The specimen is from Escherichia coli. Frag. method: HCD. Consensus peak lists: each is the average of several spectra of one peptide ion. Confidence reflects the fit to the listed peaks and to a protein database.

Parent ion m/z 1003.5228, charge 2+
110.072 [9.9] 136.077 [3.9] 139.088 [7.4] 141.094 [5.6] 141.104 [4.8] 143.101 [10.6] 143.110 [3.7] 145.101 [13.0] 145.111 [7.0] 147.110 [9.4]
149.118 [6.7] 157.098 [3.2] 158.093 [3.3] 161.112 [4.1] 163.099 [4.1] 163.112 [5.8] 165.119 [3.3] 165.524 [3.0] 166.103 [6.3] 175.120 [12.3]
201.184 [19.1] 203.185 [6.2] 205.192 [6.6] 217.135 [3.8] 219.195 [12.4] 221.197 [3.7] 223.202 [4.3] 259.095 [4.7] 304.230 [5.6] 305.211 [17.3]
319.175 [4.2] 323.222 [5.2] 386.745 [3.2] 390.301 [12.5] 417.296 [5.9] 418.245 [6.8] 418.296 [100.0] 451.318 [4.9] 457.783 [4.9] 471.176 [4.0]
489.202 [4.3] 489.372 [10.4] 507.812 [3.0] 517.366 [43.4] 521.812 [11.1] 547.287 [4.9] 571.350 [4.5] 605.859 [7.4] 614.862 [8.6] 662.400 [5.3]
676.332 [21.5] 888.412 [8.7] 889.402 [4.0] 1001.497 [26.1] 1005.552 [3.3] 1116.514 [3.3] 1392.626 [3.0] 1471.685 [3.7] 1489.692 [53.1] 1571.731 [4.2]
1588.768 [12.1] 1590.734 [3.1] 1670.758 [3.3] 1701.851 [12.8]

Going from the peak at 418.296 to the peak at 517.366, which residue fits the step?
Subtraction gives 99.070, which matches the residue mass of valine (V) (99.068).

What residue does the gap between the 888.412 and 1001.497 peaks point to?
The residue mass of leucine or isoleucine (L/I) is 113.084, which matches the gap of 113.085.

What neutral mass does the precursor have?
Computed: 2005.031 Da. Method: (m/z − 1.00728) × 2.

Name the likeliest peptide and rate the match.
(itraq8)-LVPFEDLPDEEVGSR
Probability correct: 99%

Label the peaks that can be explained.
175.120 [y1+]; 319.175 [y3+]; 418.245 [y4+]; 547.287 [y5+]; 676.332 [y6+]; 888.412 [y8+]; 1001.497 [y9+]; 1116.514 [y10+]; 1392.626 [y12+]; 1489.692 [y13+]; 418.296 [b1+]; 517.366 [b2+]; 1005.552 [b6+]; 158.093 [y1-NH3+]; 1471.685 [y13-H2O+]; 1571.731 [y14-NH3+]; 390.301 [a1+]; 489.372 [a2+]; 157.098 [int(VG)]; 259.095 [int(EE)]; 471.176 [int(PDEE)]; 489.202 [int(PFED)]; 305.211 [whole tag]; 889.402 [y8+ 13C]

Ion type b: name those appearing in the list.
b1, b2 and b6.